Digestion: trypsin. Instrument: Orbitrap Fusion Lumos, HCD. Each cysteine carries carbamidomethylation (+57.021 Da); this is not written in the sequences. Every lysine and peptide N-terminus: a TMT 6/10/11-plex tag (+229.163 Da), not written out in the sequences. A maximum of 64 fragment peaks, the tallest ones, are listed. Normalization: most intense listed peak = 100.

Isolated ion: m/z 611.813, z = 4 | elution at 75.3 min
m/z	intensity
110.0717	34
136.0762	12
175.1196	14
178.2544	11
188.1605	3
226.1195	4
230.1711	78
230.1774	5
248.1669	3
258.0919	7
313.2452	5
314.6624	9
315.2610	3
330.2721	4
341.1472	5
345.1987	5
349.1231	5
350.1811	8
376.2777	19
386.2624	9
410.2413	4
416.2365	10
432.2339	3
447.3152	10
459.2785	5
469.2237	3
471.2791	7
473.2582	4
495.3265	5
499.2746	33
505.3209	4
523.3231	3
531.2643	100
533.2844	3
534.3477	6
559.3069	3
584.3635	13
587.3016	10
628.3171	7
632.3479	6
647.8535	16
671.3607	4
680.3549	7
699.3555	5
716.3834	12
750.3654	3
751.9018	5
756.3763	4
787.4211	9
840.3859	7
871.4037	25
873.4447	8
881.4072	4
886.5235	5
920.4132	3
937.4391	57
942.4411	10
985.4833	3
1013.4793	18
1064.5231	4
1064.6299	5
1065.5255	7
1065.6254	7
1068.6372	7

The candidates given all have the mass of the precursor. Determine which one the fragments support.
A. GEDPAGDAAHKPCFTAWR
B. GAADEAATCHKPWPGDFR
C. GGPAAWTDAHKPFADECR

GEDPAGDAAHKPCFTAWR, candidate A. Matching b and y ions: 20 for A, 1 for B and 2 for C.

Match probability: 0.99
Fragment assignments:
110.0717: H immonium
175.1196: y1
226.1195: internal PAG
230.1711: cleaved tag
258.0919: internal PC
341.1472: internal DPAG
416.2365: b2
432.2339: y3
469.2237: y7++
495.3265: internal HK
531.2643: b3
533.2844: y4
628.3171: b4
647.8535: y8++
671.3607: a5
680.3549: y5
699.3555: b5
716.3834: y9++
751.9018: y10++
756.3763: b6
787.4211: y11++
840.3859: y6
871.4037: b7
873.4447: y13++
920.4132: y7-NH3
937.4391: y7
942.4411: b8
985.4833: a9
1013.4793: b9